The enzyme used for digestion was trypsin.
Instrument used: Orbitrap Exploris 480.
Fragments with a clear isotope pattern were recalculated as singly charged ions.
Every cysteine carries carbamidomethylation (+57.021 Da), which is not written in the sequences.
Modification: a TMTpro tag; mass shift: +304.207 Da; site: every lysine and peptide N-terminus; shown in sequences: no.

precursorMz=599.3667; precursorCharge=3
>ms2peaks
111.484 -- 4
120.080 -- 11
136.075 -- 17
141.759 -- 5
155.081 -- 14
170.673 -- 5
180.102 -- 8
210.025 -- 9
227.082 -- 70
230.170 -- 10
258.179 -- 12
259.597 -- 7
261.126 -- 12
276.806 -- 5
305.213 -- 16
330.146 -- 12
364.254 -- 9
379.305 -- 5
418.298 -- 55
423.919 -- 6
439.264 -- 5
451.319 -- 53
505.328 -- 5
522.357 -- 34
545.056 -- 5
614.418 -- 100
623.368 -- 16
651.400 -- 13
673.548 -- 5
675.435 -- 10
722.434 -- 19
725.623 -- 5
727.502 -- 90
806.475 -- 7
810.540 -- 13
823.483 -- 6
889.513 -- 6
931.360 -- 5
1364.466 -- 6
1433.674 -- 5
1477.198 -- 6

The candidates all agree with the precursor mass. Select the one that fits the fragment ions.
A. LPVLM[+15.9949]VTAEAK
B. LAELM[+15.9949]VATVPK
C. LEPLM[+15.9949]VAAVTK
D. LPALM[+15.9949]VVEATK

Answer: A, LPVLM[+15.9949]VTAEAK. Matches among the b and y ions: 8 for A, 2 for B, 2 for C and 2 for D.

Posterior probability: 0.99
Peak labels:
261.126: internal-LM[+15.9949]
305.213: tag ion
418.298: b1+
451.319: y1+
505.328: y2-NH3+
522.357: y2+
614.418: b3+
651.400: y3+
722.434: y4+
727.502: b4+
810.540: b5-CH4SO+
823.483: y5+